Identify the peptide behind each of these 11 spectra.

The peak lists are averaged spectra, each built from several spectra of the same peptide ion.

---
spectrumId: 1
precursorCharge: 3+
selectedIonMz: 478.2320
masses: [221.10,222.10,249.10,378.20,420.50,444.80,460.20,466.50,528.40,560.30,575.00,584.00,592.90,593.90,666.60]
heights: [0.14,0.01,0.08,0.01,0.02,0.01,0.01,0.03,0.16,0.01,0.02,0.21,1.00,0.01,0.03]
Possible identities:
1. TFESEAAHGTVQR: probable, 90%
Backbone bonds with an ion: 5 of 12
Species: Schizosaccharomyces pombe
Annotation: [(221.10, "a2"), (249.10, "b2"), (378.20, "b3"), (420.50, "y8^2"), (528.40, "y10^2"), (560.30, "y5"), (584.00, "y11-H2O^2"), (592.90, "y11^2"), (666.60, "y12^2")]

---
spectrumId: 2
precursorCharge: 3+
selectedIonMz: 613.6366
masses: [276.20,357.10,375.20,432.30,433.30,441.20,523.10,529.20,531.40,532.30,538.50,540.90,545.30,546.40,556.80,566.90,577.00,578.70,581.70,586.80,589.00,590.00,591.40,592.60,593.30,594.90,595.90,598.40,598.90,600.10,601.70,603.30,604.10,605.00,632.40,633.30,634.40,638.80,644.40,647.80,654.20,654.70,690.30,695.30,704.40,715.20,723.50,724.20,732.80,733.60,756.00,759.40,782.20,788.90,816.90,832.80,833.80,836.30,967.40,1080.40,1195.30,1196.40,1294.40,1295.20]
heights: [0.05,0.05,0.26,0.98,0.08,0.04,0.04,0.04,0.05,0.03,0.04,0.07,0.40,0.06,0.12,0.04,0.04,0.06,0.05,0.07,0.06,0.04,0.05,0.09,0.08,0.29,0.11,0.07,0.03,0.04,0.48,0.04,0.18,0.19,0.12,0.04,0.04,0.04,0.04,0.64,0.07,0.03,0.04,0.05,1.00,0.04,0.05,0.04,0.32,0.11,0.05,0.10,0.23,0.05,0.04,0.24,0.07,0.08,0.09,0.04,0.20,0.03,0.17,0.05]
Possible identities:
1. STFEQNEMIDVIGVTR: secure, 99%
Backbone bonds with an ion: 11 of 15
Annotation: [(276.20, "y2"), (357.10, "y3-H2O"), (375.20, "y3"), (432.30, "y4"), (433.30, "y4 13C"), (540.90, "b9^2"), (545.30, "y5"), (546.40, "y5 13C"), (566.90, "y10^2"), (593.30, "b5"), (598.40, "b10^2"), (638.80, "b11-H2O^2"), (644.40, "y6"), (647.80, "b11^2"), (690.30, "b6-NH3"), (695.30, "b12-H2O^2"), (704.40, "b12^2"), (732.80, "b13^2"), (759.40, "y7"), (782.20, "b14^2"), (816.90, "y14-H2O^2"), (832.80, "b15^2"), (836.30, "b7"), (967.40, "b8"), (1080.40, "b9"), (1294.40, "b11")]

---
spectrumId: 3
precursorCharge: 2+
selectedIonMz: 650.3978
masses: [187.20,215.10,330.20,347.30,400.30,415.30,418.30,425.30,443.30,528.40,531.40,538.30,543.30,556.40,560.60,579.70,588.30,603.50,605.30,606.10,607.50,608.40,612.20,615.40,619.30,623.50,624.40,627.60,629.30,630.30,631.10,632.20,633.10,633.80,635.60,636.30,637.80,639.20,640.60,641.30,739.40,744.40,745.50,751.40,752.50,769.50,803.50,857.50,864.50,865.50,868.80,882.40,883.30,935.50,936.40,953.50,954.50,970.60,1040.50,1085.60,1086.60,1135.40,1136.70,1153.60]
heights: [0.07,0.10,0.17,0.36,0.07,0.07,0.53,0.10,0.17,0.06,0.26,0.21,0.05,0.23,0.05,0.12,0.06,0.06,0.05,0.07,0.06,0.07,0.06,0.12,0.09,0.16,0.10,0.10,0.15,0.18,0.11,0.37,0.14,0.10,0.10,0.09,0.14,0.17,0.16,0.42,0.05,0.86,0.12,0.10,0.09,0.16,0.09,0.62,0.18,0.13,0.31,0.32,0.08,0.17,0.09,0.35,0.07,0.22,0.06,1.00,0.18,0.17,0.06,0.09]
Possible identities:
1. TLDLINVLASIK: secure, 99%
Backbone bonds with an ion: 10 of 11
Species: Schizosaccharomyces pombe
Annotation: [(187.20, "a2"), (215.10, "b2"), (330.20, "b3"), (347.30, "y3"), (400.30, "y4-H2O"), (415.30, "a4"), (418.30, "y4"), (425.30, "b4-H2O"), (443.30, "b4"), (528.40, "a5"), (531.40, "y5"), (538.30, "b5-H2O"), (543.30, "y10^2"), (556.40, "b5"), (630.30, "y6"), (641.30, "p-H2O^2"), (744.40, "y7"), (745.50, "y7 13C"), (751.40, "b7-H2O"), (769.50, "b7"), (857.50, "y8"), (864.50, "b8-H2O"), (882.40, "b8"), (883.30, "b8 13C"), (935.50, "b9-H2O"), (936.40, "b9-H2O 13C"), (953.50, "b9"), (954.50, "b9 13C"), (970.60, "y9"), (1040.50, "b10"), (1085.60, "y10"), (1086.60, "y10 13C"), (1136.70, "b11-NH3"), (1153.60, "b11")]

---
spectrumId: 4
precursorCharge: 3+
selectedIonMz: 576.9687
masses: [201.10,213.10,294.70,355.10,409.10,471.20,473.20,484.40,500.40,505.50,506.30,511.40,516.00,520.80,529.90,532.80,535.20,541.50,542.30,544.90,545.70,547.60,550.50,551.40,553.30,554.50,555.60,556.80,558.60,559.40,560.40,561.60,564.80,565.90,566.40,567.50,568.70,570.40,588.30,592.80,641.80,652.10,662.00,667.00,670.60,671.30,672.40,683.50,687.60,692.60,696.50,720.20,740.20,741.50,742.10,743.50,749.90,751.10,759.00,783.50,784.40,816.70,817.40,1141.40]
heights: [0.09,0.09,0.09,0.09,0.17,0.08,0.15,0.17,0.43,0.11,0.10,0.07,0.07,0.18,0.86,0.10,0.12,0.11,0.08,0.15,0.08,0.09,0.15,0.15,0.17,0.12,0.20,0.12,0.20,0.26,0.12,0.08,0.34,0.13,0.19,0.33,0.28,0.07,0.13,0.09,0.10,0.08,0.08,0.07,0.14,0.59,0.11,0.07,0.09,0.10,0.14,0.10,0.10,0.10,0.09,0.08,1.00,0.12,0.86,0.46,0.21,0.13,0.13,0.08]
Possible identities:
1. VIPDFVIQGGDPTGTGR: probable, 90%
Backbone bonds with an ion: 5 of 16
Species: Schizosaccharomyces pombe
Annotation: [(213.10, "b2"), (294.70, "y6^2"), (409.10, "y9^2"), (473.20, "y10^2 or y5-H2O"), (529.90, "y11^2"), (588.30, "y6"), (670.60, "b13^2"), (671.30, "b6"), (672.40, "b6 13C"), (759.00, "y15^2"), (817.40, "y9"), (1141.40, "b11")]

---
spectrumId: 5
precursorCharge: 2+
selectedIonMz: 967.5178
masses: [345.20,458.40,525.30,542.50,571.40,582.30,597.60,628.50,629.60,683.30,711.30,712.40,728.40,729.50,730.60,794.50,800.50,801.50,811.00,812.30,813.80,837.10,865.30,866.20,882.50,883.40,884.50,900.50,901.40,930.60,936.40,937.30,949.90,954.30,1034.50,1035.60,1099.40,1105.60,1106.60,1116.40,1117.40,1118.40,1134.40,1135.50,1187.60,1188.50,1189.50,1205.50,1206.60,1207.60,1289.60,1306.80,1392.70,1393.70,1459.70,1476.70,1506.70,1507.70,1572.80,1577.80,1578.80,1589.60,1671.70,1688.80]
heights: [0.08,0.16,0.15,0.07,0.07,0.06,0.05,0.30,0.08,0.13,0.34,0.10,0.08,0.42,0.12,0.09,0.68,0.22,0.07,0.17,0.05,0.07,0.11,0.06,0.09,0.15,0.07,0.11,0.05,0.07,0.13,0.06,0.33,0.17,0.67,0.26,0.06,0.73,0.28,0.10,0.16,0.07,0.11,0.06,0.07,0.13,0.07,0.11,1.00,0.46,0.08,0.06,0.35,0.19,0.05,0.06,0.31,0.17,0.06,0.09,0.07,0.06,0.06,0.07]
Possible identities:
1. WGLANWTAAYATGLLVAR: secure, 99%
Backbone bonds with an ion: 13 of 17
Annotation: [(345.20, "y3"), (458.40, "y4"), (525.30, "b5-NH3"), (571.40, "y5"), (628.50, "y6"), (629.60, "y6 13C"), (711.30, "b6-NH3"), (712.40, "b6-NH3 13C"), (728.40, "b6"), (729.50, "y7"), (730.60, "y7 13C"), (800.50, "y8"), (801.50, "y8 13C"), (812.30, "b7-NH3"), (837.10, "y16-H2O^2"), (882.50, "b8-H2O"), (883.40, "b8-NH3"), (884.50, "b8-NH3 13C"), (900.50, "b8"), (901.40, "b8 13C"), (954.30, "b9-NH3"), (1034.50, "y10"), (1035.60, "y10 13C"), (1105.60, "y11"), (1106.60, "y11 13C"), (1116.40, "b10-H2O"), (1117.40, "b10-NH3"), (1118.40, "b10-NH3 13C"), (1134.40, "b10"), (1135.50, "b10 13C"), (1187.60, "b11-H2O"), (1188.50, "b11-NH3"), (1189.50, "b11-NH3 13C"), (1205.50, "b11"), (1206.60, "y12"), (1207.60, "y12 13C"), (1289.60, "b12-NH3"), (1306.80, "b12"), (1392.70, "y13"), (1393.70, "y13 13C"), (1459.70, "b14-NH3"), (1476.70, "b14"), (1506.70, "y14"), (1507.70, "y14 13C"), (1572.80, "b15-NH3"), (1577.80, "y15"), (1578.80, "y15 13C"), (1589.60, "b15"), (1671.70, "b16-NH3"), (1688.80, "b16")]

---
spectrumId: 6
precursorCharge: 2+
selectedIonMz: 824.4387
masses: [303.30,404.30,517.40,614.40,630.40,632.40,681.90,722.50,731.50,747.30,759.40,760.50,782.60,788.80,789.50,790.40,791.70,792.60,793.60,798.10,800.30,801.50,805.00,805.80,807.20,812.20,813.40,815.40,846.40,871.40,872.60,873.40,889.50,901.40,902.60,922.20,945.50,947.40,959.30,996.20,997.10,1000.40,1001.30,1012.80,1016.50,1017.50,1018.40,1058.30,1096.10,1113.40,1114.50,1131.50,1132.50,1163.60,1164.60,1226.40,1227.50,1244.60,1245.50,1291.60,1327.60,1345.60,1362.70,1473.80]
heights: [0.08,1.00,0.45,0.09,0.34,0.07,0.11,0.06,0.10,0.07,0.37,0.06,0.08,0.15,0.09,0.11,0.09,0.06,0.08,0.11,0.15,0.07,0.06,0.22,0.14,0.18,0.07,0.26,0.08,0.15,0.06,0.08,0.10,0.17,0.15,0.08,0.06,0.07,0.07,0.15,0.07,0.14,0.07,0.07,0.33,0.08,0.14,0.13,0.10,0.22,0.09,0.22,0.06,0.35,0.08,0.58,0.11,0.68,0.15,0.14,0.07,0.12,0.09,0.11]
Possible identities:
1. SVVAQFDAAELITQR: secure, 99%
Backbone bonds with an ion: 12 of 14
Species: Schizosaccharomyces pombe
Annotation: [(303.30, "y2"), (404.30, "y3"), (517.40, "y4"), (614.40, "b6-H2O"), (630.40, "y5"), (632.40, "b6"), (681.90, "y12^2"), (722.50, "y13-H2O^2"), (731.50, "y13^2"), (747.30, "b7"), (759.40, "y6"), (760.50, "y6 13C"), (790.40, "a8"), (800.30, "b8-H2O"), (815.40, "p-H2O^2"), (871.40, "b9-H2O"), (872.60, "b9-H2O 13C"), (889.50, "b9"), (901.40, "y8"), (1000.40, "b10-H2O"), (1001.30, "b10-H2O 13C"), (1016.50, "y9"), (1017.50, "y9 13C"), (1018.40, "b10"), (1131.50, "b11"), (1132.50, "b11 13C"), (1163.60, "y10"), (1164.60, "y10 13C"), (1244.60, "b12"), (1245.50, "b12 13C"), (1291.60, "y11"), (1327.60, "b13-H2O"), (1345.60, "b13 or y12-NH3"), (1362.70, "y12"), (1473.80, "b14")]

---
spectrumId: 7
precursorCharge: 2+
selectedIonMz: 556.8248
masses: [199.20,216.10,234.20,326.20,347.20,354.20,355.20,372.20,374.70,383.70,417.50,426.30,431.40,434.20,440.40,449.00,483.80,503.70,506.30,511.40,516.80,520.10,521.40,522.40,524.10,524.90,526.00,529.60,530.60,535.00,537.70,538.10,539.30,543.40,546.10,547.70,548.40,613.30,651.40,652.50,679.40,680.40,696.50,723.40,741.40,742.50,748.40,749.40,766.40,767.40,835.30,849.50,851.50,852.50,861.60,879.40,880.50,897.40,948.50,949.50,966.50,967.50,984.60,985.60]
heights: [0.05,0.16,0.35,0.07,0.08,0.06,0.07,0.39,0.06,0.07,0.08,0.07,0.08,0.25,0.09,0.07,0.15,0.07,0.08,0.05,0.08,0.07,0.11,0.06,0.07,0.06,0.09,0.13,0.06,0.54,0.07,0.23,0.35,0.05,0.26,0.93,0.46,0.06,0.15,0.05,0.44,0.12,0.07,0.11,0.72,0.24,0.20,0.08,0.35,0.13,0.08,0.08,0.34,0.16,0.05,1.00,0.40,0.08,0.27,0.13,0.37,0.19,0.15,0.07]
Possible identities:
1. TNRPPISISK: secure, 99%
Backbone bonds with an ion: 7 of 9
Annotation: [(199.20, "b2-NH3"), (216.10, "b2"), (234.20, "y2"), (347.20, "y3"), (354.20, "b3-H2O"), (355.20, "b3-NH3"), (372.20, "b3"), (434.20, "y4"), (440.40, "b8^2 or y8-H2O^2"), (483.80, "b9^2"), (506.30, "y9^2"), (547.70, "p-H2O^2"), (651.40, "a6"), (679.40, "b6"), (680.40, "b6 13C"), (723.40, "y7-H2O"), (741.40, "y7"), (742.50, "y7 13C"), (748.40, "b7-H2O"), (766.40, "b7"), (767.40, "b7 13C"), (861.60, "b8-H2O"), (879.40, "b8"), (880.50, "b8 13C"), (897.40, "y8"), (948.50, "b9-H2O"), (966.50, "b9"), (967.50, "b9 13C")]

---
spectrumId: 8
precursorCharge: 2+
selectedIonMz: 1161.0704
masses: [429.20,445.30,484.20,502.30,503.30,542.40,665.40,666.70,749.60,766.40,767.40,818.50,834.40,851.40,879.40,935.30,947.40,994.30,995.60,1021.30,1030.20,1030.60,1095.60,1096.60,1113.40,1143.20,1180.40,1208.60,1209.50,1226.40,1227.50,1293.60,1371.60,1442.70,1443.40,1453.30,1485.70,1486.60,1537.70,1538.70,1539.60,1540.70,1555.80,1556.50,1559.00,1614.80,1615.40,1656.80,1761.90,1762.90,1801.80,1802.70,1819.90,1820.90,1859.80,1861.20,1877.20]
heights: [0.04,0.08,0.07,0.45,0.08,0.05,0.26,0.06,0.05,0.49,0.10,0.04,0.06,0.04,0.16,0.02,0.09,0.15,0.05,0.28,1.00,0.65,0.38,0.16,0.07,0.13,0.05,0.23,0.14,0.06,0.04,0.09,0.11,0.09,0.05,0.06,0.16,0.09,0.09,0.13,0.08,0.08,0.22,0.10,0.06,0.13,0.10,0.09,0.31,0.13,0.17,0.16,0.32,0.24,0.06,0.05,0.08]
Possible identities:
1. YVPTVFENYITDITYGPNSK: secure, 99%
Backbone bonds with an ion: 12 of 19
Species: Schizosaccharomyces pombe
Annotation: [(445.30, "y4"), (484.20, "y5-H2O"), (502.30, "y5"), (503.30, "y5 13C"), (542.40, "b5-H2O"), (665.40, "y6"), (766.40, "y7"), (767.40, "y7 13C"), (818.50, "b7-H2O"), (879.40, "y8"), (1030.20, "y18^2"), (1095.60, "y10"), (1208.60, "y11"), (1209.50, "y11 13C"), (1371.60, "y12"), (1442.70, "b12"), (1485.70, "y13"), (1486.60, "y13 13C"), (1537.70, "b13-H2O"), (1538.70, "b13-NH3"), (1539.60, "b13-NH3 13C"), (1555.80, "b13"), (1614.80, "y14"), (1656.80, "b14"), (1761.90, "y15"), (1762.90, "y15 13C"), (1801.80, "b15-H2O"), (1802.70, "b15-H2O 13C"), (1819.90, "b15"), (1820.90, "b15 13C"), (1859.80, "b16-NH3")]

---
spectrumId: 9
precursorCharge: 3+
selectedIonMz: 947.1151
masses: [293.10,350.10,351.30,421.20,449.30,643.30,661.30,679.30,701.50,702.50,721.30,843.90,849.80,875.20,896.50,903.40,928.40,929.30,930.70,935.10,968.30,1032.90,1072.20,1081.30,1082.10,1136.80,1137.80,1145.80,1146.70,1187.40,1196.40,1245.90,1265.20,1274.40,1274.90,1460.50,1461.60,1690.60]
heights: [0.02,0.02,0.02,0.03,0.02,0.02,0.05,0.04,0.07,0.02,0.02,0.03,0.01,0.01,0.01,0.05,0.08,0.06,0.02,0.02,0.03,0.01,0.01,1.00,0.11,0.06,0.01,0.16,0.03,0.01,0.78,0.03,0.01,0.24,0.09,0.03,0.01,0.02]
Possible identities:
1. YEGVTEPEGEFELTEAIEDGPRPFK: probable, 90%
Backbone bonds with an ion: 7 of 24
Annotation: [(421.20, "a4"), (449.30, "b4"), (661.30, "b6-H2O"), (679.30, "b6"), (701.50, "y6"), (702.50, "y6 13C"), (721.30, "y19^3"), (843.90, "y23-H2O^3"), (928.40, "y8-NH3"), (929.30, "y8-NH3 13C"), (968.30, "y17^2"), (1081.30, "y19^2"), (1136.80, "y20-H2O^2"), (1145.80, "y20^2"), (1196.40, "y21^2"), (1245.90, "y22^2"), (1274.40, "y23^2")]

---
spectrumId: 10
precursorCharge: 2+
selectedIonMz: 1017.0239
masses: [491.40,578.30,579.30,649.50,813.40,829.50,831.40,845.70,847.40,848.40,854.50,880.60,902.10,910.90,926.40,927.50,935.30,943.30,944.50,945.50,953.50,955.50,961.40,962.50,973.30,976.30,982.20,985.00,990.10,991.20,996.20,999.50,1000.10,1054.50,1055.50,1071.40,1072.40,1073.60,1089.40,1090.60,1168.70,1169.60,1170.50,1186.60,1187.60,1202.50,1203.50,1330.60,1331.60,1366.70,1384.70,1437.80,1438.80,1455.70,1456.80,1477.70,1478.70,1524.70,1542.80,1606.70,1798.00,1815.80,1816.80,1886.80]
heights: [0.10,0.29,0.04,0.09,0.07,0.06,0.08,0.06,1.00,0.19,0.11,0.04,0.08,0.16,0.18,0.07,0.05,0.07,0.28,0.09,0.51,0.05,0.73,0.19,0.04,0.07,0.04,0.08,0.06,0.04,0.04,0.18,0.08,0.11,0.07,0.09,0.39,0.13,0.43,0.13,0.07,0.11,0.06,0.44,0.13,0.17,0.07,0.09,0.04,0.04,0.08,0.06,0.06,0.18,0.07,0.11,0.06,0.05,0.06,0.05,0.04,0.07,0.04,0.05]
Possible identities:
1. VLLTEM(+15.99)QIQNPTASC(+57.02)IAK: secure, 99%
Backbone bonds with an ion: 14 of 17
Species: Schizosaccharomyces pombe
Annotation: [(491.40, "y4"), (578.30, "y5"), (579.30, "y5 13C"), (649.50, "y6"), (813.40, "b7-H2O"), (829.50, "y8-H2O"), (831.40, "b7"), (847.40, "y8"), (848.40, "y8 13C"), (854.50, "y15^2"), (902.10, "y16-H2O^2"), (910.90, "y16^2"), (926.40, "b8-H2O"), (944.50, "b8"), (945.50, "b8 13C"), (961.40, "y9"), (962.50, "y9 13C"), (1054.50, "b9-H2O"), (1071.40, "y10-H2O"), (1072.40, "b9"), (1073.60, "b9 13C"), (1089.40, "y10"), (1090.60, "y10 13C"), (1168.70, "b10-H2O"), (1169.60, "b10-NH3"), (1170.50, "b10-NH3 13C"), (1186.60, "b10"), (1187.60, "b10 13C"), (1202.50, "y11"), (1203.50, "y11 13C"), (1330.60, "y12"), (1331.60, "y12 13C"), (1366.70, "b12-H2O"), (1384.70, "b12"), (1437.80, "b13-H2O"), (1455.70, "b13"), (1456.80, "b13 13C"), (1477.70, "y13"), (1478.70, "y13 13C"), (1524.70, "b14-H2O"), (1542.80, "b14"), (1606.70, "y14"), (1798.00, "b16-H2O"), (1815.80, "b16"), (1816.80, "b16 13C"), (1886.80, "b17")]

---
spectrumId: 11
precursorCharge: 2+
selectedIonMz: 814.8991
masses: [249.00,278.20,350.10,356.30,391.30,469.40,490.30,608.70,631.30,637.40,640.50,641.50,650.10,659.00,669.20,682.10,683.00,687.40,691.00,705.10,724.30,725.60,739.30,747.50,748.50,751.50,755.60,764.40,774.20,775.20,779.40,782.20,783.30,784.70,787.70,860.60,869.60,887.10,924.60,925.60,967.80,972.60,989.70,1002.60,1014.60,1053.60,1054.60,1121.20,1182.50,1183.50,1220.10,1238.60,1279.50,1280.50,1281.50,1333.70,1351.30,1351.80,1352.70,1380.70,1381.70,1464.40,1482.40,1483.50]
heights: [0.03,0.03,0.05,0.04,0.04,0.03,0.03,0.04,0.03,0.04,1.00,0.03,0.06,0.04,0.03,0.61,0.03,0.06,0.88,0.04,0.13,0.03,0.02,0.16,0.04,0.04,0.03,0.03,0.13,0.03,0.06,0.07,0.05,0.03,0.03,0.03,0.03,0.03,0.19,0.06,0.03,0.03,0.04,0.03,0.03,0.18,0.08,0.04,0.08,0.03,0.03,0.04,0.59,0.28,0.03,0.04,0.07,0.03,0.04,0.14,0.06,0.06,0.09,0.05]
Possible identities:
1. TFTPEEISSM(+15.99)VLMK: secure, 98%
Backbone bonds with an ion: 12 of 13
Species: Schizosaccharomyces pombe
Annotation: [(249.00, "b2"), (278.20, "y2"), (350.10, "b3"), (391.30, "y3"), (490.30, "y4"), (637.40, "y5"), (640.50, "y11^2"), (682.10, "y12-H2O^2"), (687.40, "b6-H2O"), (691.00, "y12^2"), (705.10, "b6"), (724.30, "y6"), (764.40, "y13^2"), (924.60, "y8"), (925.60, "y8 13C"), (1053.60, "y9"), (1054.60, "y9 13C"), (1182.50, "y10"), (1183.50, "y10 13C"), (1238.60, "b11"), (1279.50, "y11"), (1280.50, "y11 13C"), (1333.70, "b12-H2O"), (1380.70, "y12"), (1381.70, "y12 13C"), (1482.40, "b13"), (1483.50, "b13 13C")]

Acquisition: Origin (species): Schizosaccharomyces pombe. Fragmentation type: CID. Fragments were measured at unit resolution, so match them within 0.5 m/z.